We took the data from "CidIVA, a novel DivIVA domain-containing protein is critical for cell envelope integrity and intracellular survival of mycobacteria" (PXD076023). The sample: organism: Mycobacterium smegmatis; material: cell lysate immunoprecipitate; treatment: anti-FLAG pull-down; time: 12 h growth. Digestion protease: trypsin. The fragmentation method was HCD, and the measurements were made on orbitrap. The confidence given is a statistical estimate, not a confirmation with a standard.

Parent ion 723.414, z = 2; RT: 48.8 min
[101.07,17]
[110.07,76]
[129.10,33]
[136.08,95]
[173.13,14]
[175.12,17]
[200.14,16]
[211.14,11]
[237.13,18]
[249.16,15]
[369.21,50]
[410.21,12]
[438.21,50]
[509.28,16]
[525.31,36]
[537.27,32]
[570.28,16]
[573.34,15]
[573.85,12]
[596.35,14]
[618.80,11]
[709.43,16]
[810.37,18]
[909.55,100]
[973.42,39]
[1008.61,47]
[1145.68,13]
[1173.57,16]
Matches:
* GSGVHVTVLAPGPVR, 0.99
Mods: none
Theoretical neutral mass: 1444.8150 Da
Matched intensity: 56%
Cleavages seen: 7 of 14
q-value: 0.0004
Precursor neutral mass: 1444.813 Da
Order not fixed by the main ion series: G1-V4, T7-V8, P11-V14
Peak labels:
[101.07,17] ?
[110.07,76] immonium H
[129.10,33] ?
[136.08,95] ?
[173.13,14] ?
[175.12,17] y1
[200.14,16] ?
[211.14,11] ?
[237.13,18] int. VH
[249.16,15] ?
[369.21,50] ?
[410.21,12] a5
[438.21,50] b5
[509.28,16] a6
[525.31,36] y5
[537.27,32] b6
[570.28,16] ?
[573.34,15] y11++
[573.85,12] ?
[596.35,14] y6
[618.80,11] ?
[709.43,16] y7
[810.37,18] ?
[909.55,100] y9
[973.42,39] ?
[1008.61,47] y10
[1145.68,13] y11
[1173.57,16] ?